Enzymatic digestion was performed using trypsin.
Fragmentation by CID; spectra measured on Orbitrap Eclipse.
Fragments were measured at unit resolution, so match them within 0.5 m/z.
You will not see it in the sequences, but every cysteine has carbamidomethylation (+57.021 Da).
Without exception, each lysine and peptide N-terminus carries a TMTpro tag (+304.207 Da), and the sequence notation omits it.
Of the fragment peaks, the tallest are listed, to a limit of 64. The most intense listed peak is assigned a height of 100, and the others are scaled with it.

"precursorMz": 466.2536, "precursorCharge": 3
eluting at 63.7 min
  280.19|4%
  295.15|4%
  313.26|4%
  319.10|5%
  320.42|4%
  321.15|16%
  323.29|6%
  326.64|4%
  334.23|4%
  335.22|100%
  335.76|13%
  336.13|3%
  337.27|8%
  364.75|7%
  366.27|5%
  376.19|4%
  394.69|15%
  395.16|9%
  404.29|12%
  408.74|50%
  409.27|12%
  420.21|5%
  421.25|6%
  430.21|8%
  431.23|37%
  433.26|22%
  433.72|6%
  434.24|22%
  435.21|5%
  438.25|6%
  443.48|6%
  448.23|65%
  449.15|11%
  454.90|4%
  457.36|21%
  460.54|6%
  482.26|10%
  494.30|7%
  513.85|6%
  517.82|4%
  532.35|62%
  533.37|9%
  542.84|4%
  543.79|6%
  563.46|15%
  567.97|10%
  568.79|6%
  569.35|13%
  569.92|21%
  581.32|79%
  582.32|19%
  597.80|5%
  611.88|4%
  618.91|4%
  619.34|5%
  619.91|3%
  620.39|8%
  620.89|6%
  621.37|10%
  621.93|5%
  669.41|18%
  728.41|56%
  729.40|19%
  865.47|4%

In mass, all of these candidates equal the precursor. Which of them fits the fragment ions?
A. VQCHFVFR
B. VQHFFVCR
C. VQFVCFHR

B = VQHFFVCR. Matched b and y fragment ions: 7 for A, 13 for B and 6 for C.

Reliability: 99%
Peak annotations:
335.22 → y2+
364.75 → y5++
404.29 → b1+
408.74 → b4++
433.26 → y6++
434.24 → y3+
435.21 → y3+ isotope
482.26 → b5++
532.35 → b2+
533.37 → b2+ isotope
581.32 → y4+
582.32 → y4+ isotope
611.88 → b7++
669.41 → b3+
728.41 → y5+
729.40 → y5+ isotope
865.47 → y6+